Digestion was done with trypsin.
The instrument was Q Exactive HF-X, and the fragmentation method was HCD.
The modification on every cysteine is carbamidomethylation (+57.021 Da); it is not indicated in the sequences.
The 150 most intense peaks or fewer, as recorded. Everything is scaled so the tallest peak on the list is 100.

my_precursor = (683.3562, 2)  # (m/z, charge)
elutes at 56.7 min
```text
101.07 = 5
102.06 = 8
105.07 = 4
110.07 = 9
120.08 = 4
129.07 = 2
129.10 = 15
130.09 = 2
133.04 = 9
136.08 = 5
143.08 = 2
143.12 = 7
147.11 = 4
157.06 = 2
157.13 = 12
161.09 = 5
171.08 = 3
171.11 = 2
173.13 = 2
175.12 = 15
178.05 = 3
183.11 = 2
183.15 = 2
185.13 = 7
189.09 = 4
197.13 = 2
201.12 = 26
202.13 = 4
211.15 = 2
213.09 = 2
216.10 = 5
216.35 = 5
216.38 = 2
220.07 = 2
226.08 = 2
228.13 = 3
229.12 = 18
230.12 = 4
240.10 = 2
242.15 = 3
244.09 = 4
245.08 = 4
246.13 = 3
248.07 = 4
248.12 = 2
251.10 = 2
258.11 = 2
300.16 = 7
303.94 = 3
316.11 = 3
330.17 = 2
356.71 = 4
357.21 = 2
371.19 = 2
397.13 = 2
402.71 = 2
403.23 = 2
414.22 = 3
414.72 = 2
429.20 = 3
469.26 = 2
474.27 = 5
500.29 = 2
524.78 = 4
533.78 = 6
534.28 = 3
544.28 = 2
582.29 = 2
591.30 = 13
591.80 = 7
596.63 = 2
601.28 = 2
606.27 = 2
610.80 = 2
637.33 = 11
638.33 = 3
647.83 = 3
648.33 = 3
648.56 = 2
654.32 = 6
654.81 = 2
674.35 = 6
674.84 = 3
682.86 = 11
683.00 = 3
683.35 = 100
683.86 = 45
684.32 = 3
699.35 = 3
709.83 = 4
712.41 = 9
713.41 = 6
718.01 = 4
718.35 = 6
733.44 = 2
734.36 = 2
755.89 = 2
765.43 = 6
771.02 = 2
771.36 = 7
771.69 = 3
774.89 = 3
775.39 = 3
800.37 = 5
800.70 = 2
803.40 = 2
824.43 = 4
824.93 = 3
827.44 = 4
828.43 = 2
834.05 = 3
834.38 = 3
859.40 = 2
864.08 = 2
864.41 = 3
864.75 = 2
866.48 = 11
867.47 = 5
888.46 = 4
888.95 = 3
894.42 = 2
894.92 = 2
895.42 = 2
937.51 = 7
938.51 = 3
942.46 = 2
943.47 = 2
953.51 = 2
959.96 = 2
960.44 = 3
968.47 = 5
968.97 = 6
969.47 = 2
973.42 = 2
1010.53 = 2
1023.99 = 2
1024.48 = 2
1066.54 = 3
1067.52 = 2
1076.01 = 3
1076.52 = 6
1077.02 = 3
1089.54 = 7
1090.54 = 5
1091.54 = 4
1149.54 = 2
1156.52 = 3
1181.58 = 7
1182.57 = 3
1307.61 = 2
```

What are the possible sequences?
ALDEATKYALDR
Confidence: 99%

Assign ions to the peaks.
y(1)+ 175.12
y(10)++ 591.30
a(2)+ 157.13
y(5)+ 637.33
y(7)+ 866.48
immonium E 102.06
y(8)+ 937.51
b(2)+ 185.13
y(10)++ iso1 591.80
y(10)+ 1181.58
b(3)+ 300.16
y(6)+ 765.43
y(9)++ 533.78
precursor-H2O++ 674.35
y(4)+ 474.27
immonium Y 136.08
y(9)-H2O++ 524.78
DEA internal 316.11
y(10)+ iso1 1182.57
y(11)++ 647.83
y(11)++ iso1 648.33
y(8)+ iso1 938.51
precursor-NH3++ 674.84
y(9)+ 1066.54
y(5)+ iso1 638.33
y(9)++ iso1 534.28
b(4)+ 429.20
y(3)+ 403.23
y(8)++ 469.26
b(6)+ 601.28
y(10)-H2O++ 582.29
Apparently also in the isolation window: VETSCSQCGAHLGHIFDDGPRPTGK, charge 4, m/z 682.32; its peaks: y(1)+ 147.11, b(2)+ 229.12, b(3)+ 330.17, y(7)+ 712.41, y(8)+ 827.44, y(9)+ 942.46, y(10)+ 1089.54